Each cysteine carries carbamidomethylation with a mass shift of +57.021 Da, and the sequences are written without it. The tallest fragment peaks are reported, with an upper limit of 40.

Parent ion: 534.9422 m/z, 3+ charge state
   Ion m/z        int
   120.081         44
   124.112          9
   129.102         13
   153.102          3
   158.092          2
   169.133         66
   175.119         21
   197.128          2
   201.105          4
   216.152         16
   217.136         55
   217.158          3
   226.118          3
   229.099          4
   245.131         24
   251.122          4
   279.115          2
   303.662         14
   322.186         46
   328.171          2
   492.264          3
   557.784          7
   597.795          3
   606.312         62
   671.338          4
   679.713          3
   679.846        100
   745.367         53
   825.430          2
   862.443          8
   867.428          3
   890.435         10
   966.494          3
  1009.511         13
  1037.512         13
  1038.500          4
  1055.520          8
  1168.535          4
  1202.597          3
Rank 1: IMFPMVALLNEFR with a sodium ion in place of a proton (+21.982 Da); the site is not settled
Posterior probability: 90%
Source protein: Phosphoenolpyruvate-protein phosphotransferase (ptsI, P45595); Measured neutral mass: 1601.805 Da
Interpreted peaks: [(175.12, "y1"), (322.19, "y2"), (492.26, "y8++"), (557.78, "y9++"), (606.31, "y10++"), (679.85, "y11++"), (745.37, "y12++"), (245.13, "b2"), (158.09, "y1-NH3"), (867.43, "y7-NH3"), (966.49, "y8-NH3"), (597.80, "y10-NH3++"), (671.34, "y11-NH3++"), (217.14, "a2"), (201.11, "internal PM-CO"), (229.10, "internal PM"), (251.12, "internal MF-CO"), (279.12, "internal MF"), (328.17, "internal PMV"), (120.08, "imm. F")]

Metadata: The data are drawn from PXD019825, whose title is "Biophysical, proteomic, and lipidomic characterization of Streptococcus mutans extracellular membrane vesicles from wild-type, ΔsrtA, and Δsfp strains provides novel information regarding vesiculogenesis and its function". Species: Streptococcus mutans serotype C. Sample details: material: cytoplasmic membrane; medium: Terleckyj defined medium; genotype: wild type. Digestion: trypsin. The experiment used Q Exactive HF as its mass spectrometer.